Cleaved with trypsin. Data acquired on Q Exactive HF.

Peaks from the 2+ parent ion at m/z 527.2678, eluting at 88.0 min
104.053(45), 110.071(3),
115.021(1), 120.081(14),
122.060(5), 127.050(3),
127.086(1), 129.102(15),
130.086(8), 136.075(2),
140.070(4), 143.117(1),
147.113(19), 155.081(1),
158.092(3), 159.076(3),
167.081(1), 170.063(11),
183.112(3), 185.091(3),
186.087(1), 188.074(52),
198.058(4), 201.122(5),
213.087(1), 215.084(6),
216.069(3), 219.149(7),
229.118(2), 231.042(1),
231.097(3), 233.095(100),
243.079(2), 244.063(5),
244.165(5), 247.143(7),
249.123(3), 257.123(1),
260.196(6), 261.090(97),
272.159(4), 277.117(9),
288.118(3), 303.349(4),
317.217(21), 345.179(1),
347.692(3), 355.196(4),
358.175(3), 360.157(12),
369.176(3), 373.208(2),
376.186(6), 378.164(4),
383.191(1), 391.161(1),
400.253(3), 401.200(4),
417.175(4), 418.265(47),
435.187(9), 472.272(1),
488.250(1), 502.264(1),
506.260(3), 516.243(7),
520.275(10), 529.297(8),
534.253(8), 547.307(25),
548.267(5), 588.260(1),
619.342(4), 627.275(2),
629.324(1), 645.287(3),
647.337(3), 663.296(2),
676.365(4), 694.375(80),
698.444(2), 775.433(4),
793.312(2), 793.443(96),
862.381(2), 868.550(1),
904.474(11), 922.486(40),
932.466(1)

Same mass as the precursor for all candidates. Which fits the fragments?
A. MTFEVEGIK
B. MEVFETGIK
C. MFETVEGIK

B = MEVFETGIK. b and y ions matched in the spectrum: 5 for A, 11 for B and 5 for C.

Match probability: 0.99
Explained peaks: y1 at 147.113 | y2 at 260.196 | y3 at 317.217 | y4 at 418.265 | y5 at 547.307 | y6 at 694.375 | y6^2 at 347.692 | y7 at 793.443 | y8 at 922.486 | b2 at 261.090 | b3 at 360.157 | y1-18 at 129.102 | y1-17 at 130.086 | y4-18 at 400.253 | y4-17^2 at 201.122 | y5-18 at 529.297 | y6-18 at 676.365 | y7-18 at 775.433 | y8-18 at 904.474 | b2-18 at 243.079 | a2 at 233.095 | int. TG at 159.076 | int. ET-18 at 213.087 | int. VF-28 at 219.149 | int. EV at 229.118 | int. ET at 231.097 | int. VF at 247.143 | int. FE-28 at 249.123 | int. TGI at 272.159 | int. FE at 277.117 | int. ETG at 288.118 | int. EVF-18 at 358.175 | int. EVF at 376.186 | int. FET at 378.164 | int. ETGI at 401.200 | int. FETG at 435.187 | immonium M at 104.053 | immonium F at 120.081
Another precursor seems to contribute: NAAVLLVEPK (2+, m/z 527.32): b2 at 186.087 | y2 at 244.165 | b3 at 257.123 | y3 at 373.208 | y4 at 472.272 | y6 at 698.444 | y8 at 868.550